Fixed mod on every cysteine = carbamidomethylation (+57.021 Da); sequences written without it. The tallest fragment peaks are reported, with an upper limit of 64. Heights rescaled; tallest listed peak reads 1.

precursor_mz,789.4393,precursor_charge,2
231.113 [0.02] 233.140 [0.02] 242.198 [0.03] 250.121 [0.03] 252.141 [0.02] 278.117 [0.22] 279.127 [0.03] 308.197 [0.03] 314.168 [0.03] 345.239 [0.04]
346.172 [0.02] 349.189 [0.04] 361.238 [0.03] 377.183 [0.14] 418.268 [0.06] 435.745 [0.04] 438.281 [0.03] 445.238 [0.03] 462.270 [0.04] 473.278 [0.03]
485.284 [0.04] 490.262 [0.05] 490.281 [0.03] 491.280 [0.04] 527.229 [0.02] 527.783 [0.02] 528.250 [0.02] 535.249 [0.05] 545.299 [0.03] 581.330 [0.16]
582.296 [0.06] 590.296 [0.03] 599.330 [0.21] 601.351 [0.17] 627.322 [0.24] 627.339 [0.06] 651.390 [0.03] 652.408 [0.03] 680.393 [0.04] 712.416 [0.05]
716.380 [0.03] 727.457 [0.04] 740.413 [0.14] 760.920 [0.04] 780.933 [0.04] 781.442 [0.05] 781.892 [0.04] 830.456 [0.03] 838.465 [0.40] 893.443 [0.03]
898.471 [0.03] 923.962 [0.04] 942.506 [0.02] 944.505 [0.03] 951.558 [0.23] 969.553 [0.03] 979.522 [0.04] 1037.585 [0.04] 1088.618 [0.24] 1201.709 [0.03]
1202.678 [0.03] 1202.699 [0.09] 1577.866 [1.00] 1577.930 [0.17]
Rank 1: GGYVLHIGTVYGTLK - 99%
Mods: none; Elemental formula: C74H116N18O20; Calculated monoisotopic mass: 1576.8613 Da; Mass error: +1.7 ppm; Intensity explained: 73%; Backbone bonds with an ion: 12 of 14; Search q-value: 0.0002; Observed mass: 1576.864 Da; Order taken from the database: G2-Y3, T13-L14
Labelled peaks:
precursor	1577.866
y8	838.465
b6	627.322
y10	1088.618
y9	951.558
b3	278.117
a6	599.330
y11^2	601.351
y5	581.330
b7	740.413
b4	377.183
y4	418.268
b5	490.262
y7	781.442
a7	712.416
a4	349.189
b10-18	979.522
y6	680.393
y14^2	760.920
a5	462.270
precursor-17^2	780.933
b9	898.471
b14^2	716.380
y11	1201.709
b10-18^2	490.281
a3	250.121
y3	361.238

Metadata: Recorded for this sample: extract: PBS wash with protease inhibitors. Digestion protease: trypsin. Measurements were performed with timsTOF Pro as the instrument.